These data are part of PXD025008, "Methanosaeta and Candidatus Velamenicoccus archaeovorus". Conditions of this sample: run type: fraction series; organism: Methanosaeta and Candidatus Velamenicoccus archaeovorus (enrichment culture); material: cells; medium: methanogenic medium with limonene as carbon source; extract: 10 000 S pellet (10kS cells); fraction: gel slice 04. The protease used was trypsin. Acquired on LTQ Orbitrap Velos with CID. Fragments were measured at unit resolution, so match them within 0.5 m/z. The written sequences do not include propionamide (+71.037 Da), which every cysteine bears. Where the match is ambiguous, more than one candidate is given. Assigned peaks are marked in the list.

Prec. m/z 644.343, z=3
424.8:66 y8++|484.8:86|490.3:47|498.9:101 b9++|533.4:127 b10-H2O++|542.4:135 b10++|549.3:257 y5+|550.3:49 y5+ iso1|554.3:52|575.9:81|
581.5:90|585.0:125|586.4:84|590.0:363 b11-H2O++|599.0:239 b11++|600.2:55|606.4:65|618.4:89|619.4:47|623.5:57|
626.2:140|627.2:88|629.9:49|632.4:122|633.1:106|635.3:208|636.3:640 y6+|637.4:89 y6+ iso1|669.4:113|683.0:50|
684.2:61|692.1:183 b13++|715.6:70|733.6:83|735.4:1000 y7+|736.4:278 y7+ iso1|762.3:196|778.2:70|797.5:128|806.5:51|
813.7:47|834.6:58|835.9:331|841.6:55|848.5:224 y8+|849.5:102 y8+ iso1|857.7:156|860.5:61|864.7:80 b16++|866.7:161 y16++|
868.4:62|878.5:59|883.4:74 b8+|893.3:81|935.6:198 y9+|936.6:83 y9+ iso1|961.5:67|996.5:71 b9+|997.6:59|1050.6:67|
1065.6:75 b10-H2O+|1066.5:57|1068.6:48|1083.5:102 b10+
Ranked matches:
1. AKPEDVENLSIVSPFTGK | 99%
PTMs: none | Theoretical neutral mass: 1930.0048 Da | Bonds covered: 8 of 17 | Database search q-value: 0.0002 | Measured neutral mass: 1930.007 Da